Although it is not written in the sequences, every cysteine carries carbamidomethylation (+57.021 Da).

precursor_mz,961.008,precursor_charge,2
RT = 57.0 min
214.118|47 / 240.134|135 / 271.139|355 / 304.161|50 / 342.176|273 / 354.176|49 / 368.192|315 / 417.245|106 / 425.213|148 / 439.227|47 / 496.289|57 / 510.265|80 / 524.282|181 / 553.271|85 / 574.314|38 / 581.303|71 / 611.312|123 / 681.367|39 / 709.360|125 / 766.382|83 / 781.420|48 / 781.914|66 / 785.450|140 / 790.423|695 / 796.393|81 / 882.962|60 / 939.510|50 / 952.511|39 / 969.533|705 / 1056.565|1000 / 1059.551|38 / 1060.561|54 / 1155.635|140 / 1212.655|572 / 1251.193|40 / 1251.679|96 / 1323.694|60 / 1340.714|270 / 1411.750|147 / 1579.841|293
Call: [Carbamyl]-LGGAPAAQGVSPSPSAILER - 99%
Mods: carbamylation on the N-terminus
Chemical formula: C82H137N25O28
Theoretical neutral mass: 1920.0065 Da
Cleavages seen: 14 of 19
From protein: SRC kinase signaling inhibitor 1 (SRCIN1, Q9C0H9)
Residues: 352-371
Order not fixed by the main ion series: P12-S13, P14-I17, E19-R20
Annotated peaks:
mz,ion
304.161,y2
417.245,y3
785.450,y7
969.533,y9
1056.565,y10
1155.635,y11
1212.655,y12
1340.714,y13
1411.750,y14
1579.841,y16
790.423,y16++
882.962,y19++
214.118,b2
271.139,b3
342.176,b4
439.227,b5
510.265,b6
581.303,b7
709.360,b8
766.382,b9
1323.694,y13-NH3
781.420,y16-H2O++
781.914,y16-NH3++
681.367,a8
240.134,internal-APA
368.192,internal-PAAQ
425.213,internal-PAAQG
524.282,internal-PAAQGV

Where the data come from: The sample originates from Homo sapiens. Protein cleavage by trypsin. Fragmentation mode: HCD.